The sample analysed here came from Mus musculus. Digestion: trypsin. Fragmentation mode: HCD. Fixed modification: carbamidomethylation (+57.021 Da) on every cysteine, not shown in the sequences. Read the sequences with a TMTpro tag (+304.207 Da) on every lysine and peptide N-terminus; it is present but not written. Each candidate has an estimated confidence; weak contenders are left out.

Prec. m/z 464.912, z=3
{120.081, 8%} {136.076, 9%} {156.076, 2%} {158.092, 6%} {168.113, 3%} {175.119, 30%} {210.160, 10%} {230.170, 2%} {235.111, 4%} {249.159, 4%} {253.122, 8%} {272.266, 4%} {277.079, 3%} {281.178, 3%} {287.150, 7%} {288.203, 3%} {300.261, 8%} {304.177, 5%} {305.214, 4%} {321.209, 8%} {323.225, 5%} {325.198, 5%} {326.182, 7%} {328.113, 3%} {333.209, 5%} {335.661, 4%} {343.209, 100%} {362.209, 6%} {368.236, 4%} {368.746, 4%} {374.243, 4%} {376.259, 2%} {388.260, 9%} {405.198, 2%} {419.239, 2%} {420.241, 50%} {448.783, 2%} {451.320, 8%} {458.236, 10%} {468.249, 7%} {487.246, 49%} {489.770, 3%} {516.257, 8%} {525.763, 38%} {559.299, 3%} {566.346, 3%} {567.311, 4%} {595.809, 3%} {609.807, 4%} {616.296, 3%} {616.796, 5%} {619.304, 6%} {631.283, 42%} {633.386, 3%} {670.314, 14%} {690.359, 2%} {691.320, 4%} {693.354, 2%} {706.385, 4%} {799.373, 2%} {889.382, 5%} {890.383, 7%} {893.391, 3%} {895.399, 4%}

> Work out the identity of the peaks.
120.081 = imm(F), 158.092 = y1-17, 175.119 = y1, 304.177 = internal FR, 305.214 = cleaved tag, 325.198 = y3-18, 326.182 = y3-17, 328.113 = internal PDD, 335.661 = y6^2, 343.209 = y3, 362.209 = b3^2, 405.198 = y7-17^2, 420.241 = b1, 458.236 = y4, 468.249 = b5^2, 487.246 = y8^2, 516.257 = internal FRPD, 525.763 = b6^2, 567.311 = b2, 609.807 = b8^2, 670.314 = y6, 706.385 = b3-17

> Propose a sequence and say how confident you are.
N[Deamidated]FRPDDPAR (very strong, 99%)

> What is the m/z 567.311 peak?
The peak at m/z 567.311 belongs to b2, i.e. the first 2 residues (NF), charge 1+.

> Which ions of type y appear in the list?
y1, y3, y4, y6 and y8.

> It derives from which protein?
Dynamin-1 (Dnm1, P39053), residues 316 to 324.

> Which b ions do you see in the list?
b1, b2, b3, b5, b6 and b8.